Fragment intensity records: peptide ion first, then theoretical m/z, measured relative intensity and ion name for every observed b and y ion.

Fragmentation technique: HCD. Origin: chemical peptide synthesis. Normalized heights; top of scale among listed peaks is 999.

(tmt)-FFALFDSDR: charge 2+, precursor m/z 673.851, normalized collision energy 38
175.119	999	y1
290.146	30	y2
377.178	829	y3
377.239	340	b1
492.205	50	y4
524.307	280	b2
595.344	480	b3
639.273	90	y5
708.428	380	b4
752.357	60	y6
823.394	130	y7
855.497	70	b5
970.524	410	b6
1172.583	140	b8

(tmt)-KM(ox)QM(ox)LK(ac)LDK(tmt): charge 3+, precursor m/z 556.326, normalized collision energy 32
253.154	20	b2^2
317.183	340	b3^2
376.276	579	y1
387.750	70	y4^2
390.701	370	b4^2
444.292	30	y5^2
447.243	40	b5^2
491.303	769	y2
505.301	300	b2
517.810	20	y6^2
532.296	110	b6^2
588.838	20	b7^2
604.387	999	y3
633.359	120	b3
774.492	430	y4
780.395	60	b4
887.576	190	y5
893.479	60	b5

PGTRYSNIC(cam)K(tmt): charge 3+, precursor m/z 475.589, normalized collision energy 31
155.081	30	b2
268.657	110	y2^2
288.150	10	b5^2
325.199	40	y3^2
331.666	60	b6^2
376.276	500	y1
388.688	250	b7^2
412.230	30	b4
445.230	70	b8^2
536.306	999	y2
575.294	20	b5
585.319	20	y7^2
635.842	100	y8^2
649.390	110	y3
662.326	60	b6
664.353	589	y9^2
763.433	10	y4
776.369	629	b7
889.453	90	b8

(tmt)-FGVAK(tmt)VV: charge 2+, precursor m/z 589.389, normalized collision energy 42
217.155	20	y2
377.239	709	b1
434.260	909	b2
481.315	789	b5^2
530.850	250	b6^2
533.328	999	b3
574.413	460	y3
604.366	719	b4
645.450	599	y4
744.518	140	y5
801.540	549	y6

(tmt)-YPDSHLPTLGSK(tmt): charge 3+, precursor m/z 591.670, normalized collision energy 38
376.276	190	y1
393.234	320	b1
415.206	559	b5^2
416.260	140	y6^2
463.308	190	y2
471.748	80	b6^2
472.803	10	y7^2
490.286	10	b2
520.329	799	y3
605.313	559	b3
633.413	500	y4
692.345	999	b4
734.461	330	y5
829.404	440	b5
831.514	889	y6
942.488	120	b6
944.598	30	y7

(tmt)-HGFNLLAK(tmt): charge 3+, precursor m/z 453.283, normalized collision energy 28
280.702	20	y3^2
286.163	40	b3^2
343.185	999	b4^2
367.229	20	b1
376.276	220	y1
399.727	400	b5^2
424.251	40	b2
447.313	869	y2
456.269	20	b6^2
560.397	240	y3
571.319	50	b3
673.481	20	y4
685.362	170	b4
798.446	80	b5